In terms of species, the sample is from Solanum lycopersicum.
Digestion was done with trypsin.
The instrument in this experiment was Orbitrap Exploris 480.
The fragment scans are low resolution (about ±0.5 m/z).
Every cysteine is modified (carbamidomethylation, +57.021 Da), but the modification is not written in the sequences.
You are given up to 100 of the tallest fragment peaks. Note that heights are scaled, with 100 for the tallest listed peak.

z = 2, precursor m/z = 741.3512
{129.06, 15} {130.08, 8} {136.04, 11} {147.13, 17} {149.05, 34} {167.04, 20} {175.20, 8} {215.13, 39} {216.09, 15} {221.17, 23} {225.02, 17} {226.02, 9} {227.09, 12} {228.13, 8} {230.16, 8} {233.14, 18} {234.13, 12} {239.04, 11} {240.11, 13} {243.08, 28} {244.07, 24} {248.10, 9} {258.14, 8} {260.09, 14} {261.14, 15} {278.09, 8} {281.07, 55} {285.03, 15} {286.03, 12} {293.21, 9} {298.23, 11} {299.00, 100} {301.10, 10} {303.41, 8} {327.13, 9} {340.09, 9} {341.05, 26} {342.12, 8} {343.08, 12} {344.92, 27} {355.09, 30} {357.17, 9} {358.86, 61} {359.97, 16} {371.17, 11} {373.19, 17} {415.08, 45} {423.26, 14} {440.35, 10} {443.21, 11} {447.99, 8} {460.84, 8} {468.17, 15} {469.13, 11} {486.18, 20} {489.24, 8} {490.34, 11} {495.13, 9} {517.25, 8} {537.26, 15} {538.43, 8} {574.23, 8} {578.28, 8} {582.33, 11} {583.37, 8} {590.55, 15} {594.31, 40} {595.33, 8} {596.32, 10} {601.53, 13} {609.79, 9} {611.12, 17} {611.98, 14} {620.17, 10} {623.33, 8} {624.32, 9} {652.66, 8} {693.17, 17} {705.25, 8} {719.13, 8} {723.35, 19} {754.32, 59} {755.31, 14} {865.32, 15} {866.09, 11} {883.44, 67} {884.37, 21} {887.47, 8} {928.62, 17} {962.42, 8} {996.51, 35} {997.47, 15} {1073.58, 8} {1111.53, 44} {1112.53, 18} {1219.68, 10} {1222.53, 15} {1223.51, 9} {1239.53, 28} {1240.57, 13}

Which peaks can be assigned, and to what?
mz,ion
147.13,y(1)
260.09,y(2)
423.26,y(3)
537.26,y(5)
594.31,y(6)
754.32,y(7)
883.44,y(8)
996.51,y(9)
1111.53,y(10)
1239.53,y(11)
243.08,b(2)
371.17,b(3)
486.18,b(4)
1222.53,b(11)
129.06,y(1)-H2O
865.32,y(8)-H2O
225.02,b(2)-H2O
468.17,b(4)-H2O
582.33,b(5)-NH3
215.13,a(2)
343.08,a(3)
136.04,Y immonium
595.33,y(6) M+1
755.31,y(7) M+1
884.37,y(8) M+1
997.47,y(9) M+1
1112.53,y(10) M+1
1223.51,b(11) M+1
1240.57,y(11) M+1

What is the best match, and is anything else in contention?
LEQDIECGGGYIK
Conf.: firm, 99%